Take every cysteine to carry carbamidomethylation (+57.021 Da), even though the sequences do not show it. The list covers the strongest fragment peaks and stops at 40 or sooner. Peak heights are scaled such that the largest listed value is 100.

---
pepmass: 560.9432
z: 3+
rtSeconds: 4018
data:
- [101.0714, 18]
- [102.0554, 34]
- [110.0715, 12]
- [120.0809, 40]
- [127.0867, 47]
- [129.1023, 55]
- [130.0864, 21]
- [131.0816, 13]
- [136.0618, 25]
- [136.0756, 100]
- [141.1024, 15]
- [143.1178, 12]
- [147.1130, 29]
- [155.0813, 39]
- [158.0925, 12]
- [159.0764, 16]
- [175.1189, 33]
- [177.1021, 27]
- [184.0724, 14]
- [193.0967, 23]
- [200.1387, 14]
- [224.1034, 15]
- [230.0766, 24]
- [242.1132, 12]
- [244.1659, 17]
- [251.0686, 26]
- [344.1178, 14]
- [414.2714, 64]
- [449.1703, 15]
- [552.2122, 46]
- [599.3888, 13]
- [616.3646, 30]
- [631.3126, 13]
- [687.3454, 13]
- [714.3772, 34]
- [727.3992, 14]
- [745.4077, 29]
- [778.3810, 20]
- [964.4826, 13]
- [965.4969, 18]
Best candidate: DNNITGTGYETTPGLK
Probability correct: 0.90
Runners-up: -
Modified residues: none
Elemental formula: C71H113N19O28
Calculated monoisotopic mass: 1679.8002 Da
Taxon: Chlorella vulgaris
Neutral mass: 1679.808 Da
Residues the ladder does not order: D1-N2, I4-T7, G8-Y9, P13-L15
Fragment assignments: 147.1130 y1; 414.2714 y4; 616.3646 y6; 745.4077 y7; 965.4969 y9; 230.0766 b2; 344.1178 b3; 129.1023 y1-H2O; 130.0864 y1-NH3; 727.3992 y7-H2O; 102.0554 imm. E; 136.0756 imm. Y

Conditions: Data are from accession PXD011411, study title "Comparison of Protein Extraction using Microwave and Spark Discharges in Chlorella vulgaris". Derived from Chlorella vulgaris. Sample details: material: whole cells; treatment: spark discharge; extract: pellet; time: directly processed. The protease used was trypsin. Acquired on Q Exactive with HCD.